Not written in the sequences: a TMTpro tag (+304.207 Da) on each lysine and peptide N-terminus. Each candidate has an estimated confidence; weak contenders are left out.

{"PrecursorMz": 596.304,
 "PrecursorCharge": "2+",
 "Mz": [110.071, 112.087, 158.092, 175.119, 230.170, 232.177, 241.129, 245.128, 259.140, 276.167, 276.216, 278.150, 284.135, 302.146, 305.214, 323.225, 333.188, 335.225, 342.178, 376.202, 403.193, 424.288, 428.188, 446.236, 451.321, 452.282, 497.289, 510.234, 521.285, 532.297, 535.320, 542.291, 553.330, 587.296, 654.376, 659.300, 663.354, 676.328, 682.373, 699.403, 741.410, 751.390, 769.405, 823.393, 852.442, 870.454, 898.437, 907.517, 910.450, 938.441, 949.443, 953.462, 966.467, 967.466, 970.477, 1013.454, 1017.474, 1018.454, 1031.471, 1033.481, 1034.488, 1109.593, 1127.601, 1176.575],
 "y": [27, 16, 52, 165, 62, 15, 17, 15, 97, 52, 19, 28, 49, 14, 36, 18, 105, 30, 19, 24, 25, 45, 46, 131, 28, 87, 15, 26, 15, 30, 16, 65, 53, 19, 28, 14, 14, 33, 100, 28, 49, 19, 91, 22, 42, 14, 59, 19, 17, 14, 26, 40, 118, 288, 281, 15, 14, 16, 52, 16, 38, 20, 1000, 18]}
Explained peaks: 175.119 = y1 +R, 276.167 = y2 +T, 510.234 = y4 +SM(+15.99), 452.282 = b1 +F, 553.330 = b2 +T, 682.373 = b3 +E, 769.405 = b4 +S, 158.092 = y1-NH3, 259.140 = y2-NH3, 446.236 = y4-CH4SO, 676.328 = y6-CH4SO, 535.320 = b2-H2O, 751.390 = b4-H2O, 852.442 = b5-CH4SO, 898.437 = b5-H2O, 424.288 = a1, 654.376 = a3, 741.410 = a4, 587.296 = p-H2O++, 112.087 = imm R-NH3, 305.214 = intact tag
Best candidate: FTESM(+15.99)TR (prob. 99%)
Elemental formula: C44[13C]7H83N11[15N]2O17S; Calculated monoisotopic mass: 1190.5926 Da; Cleavages seen: 6 of 6; From protein: Asc-type amino acid transporter 1 (Slc7a10, P63115); Position in protein: 485-491; Protein's organism: Mus musculus; Observed mass: 1190.593 Da

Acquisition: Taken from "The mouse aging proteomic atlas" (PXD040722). Biological source: Mus musculus. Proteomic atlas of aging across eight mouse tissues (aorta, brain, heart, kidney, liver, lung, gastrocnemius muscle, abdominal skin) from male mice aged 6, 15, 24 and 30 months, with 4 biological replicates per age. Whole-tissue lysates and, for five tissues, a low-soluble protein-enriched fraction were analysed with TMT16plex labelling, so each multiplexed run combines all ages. Recorded for this sample: strain: C57BL/6J; genotype: wild type; mixed in run: ages 6, 15, 24 and 30 months. Digested with trypsin. The mass spectrometer was Orbitrap Fusion Lumos.